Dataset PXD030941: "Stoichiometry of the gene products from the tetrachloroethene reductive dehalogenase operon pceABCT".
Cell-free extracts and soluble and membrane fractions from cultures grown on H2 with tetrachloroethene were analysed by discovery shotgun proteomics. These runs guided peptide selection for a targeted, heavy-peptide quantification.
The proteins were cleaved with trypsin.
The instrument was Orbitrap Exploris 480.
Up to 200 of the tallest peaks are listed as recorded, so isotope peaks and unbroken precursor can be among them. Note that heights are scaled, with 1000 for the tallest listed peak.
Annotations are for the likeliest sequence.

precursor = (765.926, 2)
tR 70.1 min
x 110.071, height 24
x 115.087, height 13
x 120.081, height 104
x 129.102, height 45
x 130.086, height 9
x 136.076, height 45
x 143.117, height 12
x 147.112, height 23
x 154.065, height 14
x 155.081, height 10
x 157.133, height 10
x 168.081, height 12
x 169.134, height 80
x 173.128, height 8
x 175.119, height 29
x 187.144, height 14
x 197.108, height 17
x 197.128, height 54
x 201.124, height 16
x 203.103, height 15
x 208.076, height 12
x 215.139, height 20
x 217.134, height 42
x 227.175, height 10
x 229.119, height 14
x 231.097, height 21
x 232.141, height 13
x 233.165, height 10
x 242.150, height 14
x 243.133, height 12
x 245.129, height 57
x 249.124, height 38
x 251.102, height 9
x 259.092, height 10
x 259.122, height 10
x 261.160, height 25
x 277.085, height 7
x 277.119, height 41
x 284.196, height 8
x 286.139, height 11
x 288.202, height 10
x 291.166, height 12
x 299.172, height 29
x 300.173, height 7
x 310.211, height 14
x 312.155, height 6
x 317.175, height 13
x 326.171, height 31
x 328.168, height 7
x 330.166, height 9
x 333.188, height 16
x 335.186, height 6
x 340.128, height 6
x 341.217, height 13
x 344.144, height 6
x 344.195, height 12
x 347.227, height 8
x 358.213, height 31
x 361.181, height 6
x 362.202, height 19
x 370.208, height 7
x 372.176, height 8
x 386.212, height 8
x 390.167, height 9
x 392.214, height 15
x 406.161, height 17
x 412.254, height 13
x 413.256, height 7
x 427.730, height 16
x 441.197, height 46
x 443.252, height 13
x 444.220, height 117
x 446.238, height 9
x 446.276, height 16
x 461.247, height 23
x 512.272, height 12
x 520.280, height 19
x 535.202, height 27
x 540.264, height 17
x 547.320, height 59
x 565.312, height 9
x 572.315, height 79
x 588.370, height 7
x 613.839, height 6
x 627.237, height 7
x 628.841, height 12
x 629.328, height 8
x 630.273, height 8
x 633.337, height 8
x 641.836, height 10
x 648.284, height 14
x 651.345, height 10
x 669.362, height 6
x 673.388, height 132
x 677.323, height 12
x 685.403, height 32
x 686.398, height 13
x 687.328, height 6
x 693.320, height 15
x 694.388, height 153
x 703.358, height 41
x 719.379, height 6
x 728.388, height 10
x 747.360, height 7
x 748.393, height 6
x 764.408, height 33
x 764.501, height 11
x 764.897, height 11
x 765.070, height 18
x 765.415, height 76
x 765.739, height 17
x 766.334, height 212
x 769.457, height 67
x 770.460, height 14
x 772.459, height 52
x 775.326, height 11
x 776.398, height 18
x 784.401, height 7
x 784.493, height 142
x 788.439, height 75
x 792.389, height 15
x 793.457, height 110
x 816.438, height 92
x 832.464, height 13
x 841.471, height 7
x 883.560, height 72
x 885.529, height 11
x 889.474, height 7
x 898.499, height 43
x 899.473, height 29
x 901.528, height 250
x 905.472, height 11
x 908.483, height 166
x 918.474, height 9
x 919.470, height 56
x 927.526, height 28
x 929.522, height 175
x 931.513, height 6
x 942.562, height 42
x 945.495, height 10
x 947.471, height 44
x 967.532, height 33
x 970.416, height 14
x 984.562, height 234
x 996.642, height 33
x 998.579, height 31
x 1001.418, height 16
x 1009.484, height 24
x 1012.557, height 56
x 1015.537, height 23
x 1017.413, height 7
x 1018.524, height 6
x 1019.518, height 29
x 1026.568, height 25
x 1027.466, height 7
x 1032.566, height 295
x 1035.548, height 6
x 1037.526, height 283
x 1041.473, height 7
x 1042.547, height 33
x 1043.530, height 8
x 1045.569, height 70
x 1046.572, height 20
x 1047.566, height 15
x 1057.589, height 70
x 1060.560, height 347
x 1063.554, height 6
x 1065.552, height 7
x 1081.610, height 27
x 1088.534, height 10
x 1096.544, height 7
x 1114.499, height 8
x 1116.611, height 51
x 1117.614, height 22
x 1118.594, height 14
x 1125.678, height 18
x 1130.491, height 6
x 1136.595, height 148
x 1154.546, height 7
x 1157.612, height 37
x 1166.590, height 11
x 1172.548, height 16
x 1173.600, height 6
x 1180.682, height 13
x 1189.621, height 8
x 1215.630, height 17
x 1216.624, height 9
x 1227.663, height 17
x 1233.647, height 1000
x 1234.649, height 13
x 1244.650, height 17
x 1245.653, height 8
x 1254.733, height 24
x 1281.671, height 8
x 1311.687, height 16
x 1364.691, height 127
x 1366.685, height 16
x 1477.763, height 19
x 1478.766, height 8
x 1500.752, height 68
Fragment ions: 120.081: imm(F), 129.102: y1-H2O, 130.086: y1-NH3, 147.112: y1, 249.124: a2, 277.119: b2, 291.166: y3, 344.195: y4-H2O, 362.202: y4, 406.161: b3, 535.202: b4, 588.370: y6, 630.273: b5-H2O, 648.284: b5, 747.360: b6, 784.493: y8, 883.560: y9, 996.642: y10, 1125.678: y11, 1254.733: y12
Peptide: FEEEIVPVLIASGK, highly likely
Modifications: none | Calculated mass: 1529.8341 Da | Measured neutral mass: 1529.837 Da
Apparently also in the isolation window: LGIQAFEPVLVEGR (2+), giving 175.119: y1, 232.141: y2, 284.196: b3, 361.181: y3, 412.254: b4, 769.457: y7, 898.499: y8, 1045.569: y9